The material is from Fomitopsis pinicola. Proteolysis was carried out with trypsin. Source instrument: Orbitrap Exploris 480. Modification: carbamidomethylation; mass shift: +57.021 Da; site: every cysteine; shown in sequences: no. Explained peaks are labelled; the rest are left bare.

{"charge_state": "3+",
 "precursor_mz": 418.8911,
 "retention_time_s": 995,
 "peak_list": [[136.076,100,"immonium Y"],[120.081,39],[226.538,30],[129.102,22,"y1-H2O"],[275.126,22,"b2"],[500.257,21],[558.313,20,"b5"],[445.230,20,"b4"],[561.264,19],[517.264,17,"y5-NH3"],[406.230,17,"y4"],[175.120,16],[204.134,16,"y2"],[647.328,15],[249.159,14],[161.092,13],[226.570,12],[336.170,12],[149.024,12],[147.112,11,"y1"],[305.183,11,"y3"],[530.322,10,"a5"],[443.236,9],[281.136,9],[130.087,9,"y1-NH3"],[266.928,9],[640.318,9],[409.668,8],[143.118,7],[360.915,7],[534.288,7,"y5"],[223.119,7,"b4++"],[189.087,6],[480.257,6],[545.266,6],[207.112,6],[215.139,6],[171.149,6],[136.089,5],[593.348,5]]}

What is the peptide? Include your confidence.
- HHLGLYQTTGK - firm

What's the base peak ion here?
m/z 136.076: immonium Y, the immonium ion of tyrosine.